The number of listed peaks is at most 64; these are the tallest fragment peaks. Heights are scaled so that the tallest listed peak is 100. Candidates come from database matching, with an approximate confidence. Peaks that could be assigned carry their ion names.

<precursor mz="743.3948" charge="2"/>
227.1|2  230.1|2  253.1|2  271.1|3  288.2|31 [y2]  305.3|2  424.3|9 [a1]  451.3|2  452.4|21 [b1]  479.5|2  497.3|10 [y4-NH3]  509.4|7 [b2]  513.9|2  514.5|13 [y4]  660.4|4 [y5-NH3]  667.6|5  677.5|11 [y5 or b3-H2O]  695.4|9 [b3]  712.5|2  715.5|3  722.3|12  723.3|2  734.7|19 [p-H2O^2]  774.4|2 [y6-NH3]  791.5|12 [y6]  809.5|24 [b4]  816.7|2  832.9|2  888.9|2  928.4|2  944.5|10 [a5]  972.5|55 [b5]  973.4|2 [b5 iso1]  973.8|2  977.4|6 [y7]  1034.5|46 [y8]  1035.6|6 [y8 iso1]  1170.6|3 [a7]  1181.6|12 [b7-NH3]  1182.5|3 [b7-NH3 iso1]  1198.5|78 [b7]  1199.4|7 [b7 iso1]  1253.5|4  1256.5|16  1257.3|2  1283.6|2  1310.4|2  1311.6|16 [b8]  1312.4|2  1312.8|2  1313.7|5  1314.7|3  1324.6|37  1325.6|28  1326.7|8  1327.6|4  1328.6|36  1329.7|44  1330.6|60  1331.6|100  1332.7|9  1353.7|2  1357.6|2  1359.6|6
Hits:
1. [TMTpro]-FGWNYPEIR, confident
Modifications: a TMTpro tag on the N-terminus
Elemental formula: C65[13C]7H101N15[15N]2O17
Monoisotopic mass: 1484.7737 Da
Matched intensity: 49%
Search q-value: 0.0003
From protein: Cyclic nucleotide-gated channel alpha-1 (Cnga1, P29974)
Residues: 255-263
Taxon: Mus musculus
Stretches of unproven order: P6-E7

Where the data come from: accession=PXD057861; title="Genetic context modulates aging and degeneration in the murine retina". The sample was prepared from Mus musculus. Experimental condition: material: retina; mixed conditions: nine mouse strains at 4, 12 and 18 months, both sexes, plus pooled carrier channel. The enzyme used for digestion was trypsin. The mass spectrometer used was Orbitrap Eclipse, with CID as the fragmentation method. Expect fragment mass errors of up to 0.5 m/z.